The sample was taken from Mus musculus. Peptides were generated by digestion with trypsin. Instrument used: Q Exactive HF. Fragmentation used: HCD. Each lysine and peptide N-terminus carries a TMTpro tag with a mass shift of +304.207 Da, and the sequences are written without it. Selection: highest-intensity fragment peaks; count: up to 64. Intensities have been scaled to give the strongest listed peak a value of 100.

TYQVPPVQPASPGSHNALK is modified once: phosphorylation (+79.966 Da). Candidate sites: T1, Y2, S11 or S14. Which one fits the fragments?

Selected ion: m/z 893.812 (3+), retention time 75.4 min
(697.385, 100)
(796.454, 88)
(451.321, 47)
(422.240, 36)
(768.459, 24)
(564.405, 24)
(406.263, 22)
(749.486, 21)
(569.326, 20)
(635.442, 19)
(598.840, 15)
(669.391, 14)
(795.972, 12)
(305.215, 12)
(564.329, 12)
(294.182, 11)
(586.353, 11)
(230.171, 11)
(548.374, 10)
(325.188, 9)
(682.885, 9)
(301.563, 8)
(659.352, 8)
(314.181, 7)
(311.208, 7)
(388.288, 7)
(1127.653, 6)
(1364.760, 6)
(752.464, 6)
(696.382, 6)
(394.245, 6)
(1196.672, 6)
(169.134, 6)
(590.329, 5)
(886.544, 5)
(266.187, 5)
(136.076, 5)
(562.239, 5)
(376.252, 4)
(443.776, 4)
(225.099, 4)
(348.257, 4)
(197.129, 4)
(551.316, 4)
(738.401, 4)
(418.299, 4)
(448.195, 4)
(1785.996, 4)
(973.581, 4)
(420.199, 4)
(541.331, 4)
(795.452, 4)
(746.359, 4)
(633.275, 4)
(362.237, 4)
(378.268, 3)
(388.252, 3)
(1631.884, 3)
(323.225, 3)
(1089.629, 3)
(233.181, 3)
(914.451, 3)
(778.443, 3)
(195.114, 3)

It is on S11, making the peptide TYQVPPVQPAS(ph)PGSHNALK. What is seen for y8++ at 564.329, y6+ at 973.581 and y8+ at 1127.653 fits S11 and does not fit S14. Judged by b2+ at 569.326, b3+ at 697.385 and b7+ at 1089.629, the fit is to S11 and not to Y2. What is seen for b1+ at 406.263, b2+ at 569.326 and b3+ at 697.385 fits S11 and does not fit T1.

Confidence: very strong, 99%
Ion assignments:
136.076  Imm-Y
169.134  int. VP-CO
195.114  int. PP
197.129  int. VP
225.099  int. SH
294.182  int. VPP
305.215  whole tag
325.188  int. QVP
378.268  a1+
406.263  b1+
422.240  int. QVPP
443.776  y5++
451.321  y1+
541.331  a2+
551.316  b2-H2O+
564.329  y8++
564.405  y2+
569.326  b2+
590.329  int. PPVQPA
598.840  y9-H3PO4++
635.442  y3+
669.391  a3+
682.885  y11-H3PO4++
697.385  b3+
749.486  y4+
768.459  a4+
778.443  b4-H2O+
796.454  b4+
886.544  y5+
973.581  y6+
1089.629  b7+
1127.653  y8+
1196.672  y9-H3PO4+
1364.760  y11-H3PO4+
1785.996  y15-H3PO4+